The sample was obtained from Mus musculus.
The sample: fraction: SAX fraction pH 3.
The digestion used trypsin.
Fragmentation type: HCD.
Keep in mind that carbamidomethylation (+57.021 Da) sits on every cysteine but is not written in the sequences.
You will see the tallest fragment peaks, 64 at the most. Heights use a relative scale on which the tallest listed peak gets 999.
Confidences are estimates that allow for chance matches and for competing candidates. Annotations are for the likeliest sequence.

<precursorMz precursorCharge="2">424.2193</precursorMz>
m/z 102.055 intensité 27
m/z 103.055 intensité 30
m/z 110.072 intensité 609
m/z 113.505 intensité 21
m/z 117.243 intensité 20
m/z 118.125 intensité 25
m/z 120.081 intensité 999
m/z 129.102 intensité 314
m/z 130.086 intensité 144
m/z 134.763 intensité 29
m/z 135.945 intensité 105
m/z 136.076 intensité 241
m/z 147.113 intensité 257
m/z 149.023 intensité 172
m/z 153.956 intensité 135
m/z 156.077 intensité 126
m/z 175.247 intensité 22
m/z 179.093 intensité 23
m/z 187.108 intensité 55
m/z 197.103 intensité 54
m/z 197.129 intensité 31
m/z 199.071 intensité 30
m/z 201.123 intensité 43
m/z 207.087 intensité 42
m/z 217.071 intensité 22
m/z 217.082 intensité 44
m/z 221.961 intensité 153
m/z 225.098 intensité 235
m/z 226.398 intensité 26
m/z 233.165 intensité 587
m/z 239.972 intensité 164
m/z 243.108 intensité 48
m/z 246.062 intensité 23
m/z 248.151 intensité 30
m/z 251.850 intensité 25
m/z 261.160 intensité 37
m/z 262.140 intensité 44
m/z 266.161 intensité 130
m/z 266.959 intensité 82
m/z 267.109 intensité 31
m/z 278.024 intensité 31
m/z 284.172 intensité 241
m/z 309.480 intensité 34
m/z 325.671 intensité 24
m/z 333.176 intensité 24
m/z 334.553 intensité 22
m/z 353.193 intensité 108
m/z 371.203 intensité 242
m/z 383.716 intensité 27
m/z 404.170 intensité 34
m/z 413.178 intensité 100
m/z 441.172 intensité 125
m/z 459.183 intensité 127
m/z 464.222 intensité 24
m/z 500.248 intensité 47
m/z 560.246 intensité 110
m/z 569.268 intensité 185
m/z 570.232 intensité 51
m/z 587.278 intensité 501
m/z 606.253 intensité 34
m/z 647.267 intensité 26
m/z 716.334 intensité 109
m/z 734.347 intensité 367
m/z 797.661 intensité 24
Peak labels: y1 = 147.113; y2 = 284.172; y3 = 371.203; y4 = 500.248; y5 = 587.278; y6 = 734.347; b2 = 261.160; y1-H2O = 129.102; y1-NH3 = 130.086; y2-H2O = 266.161; y3-H2O = 353.193; y5-H2O = 569.268; y6-H2O = 716.334; a2 = 233.165; int SH-CO = 197.103; int SE-H2O = 199.071; int SH-H2O = 207.087; int SE = 217.082; int SH = 225.098; int SESH = 441.172; imm(E) = 102.055; imm(H) = 110.072; imm(F) = 120.081
Likeliest peptide: IFSESHK
Assignment confidence: very strong, 99%
PTMs: none | Chemical formula: C38H58N10O12 | Precursor mass error: +0.6 ppm | Matched intensity: 69% | Backbone bonds with an ion: 6 of 6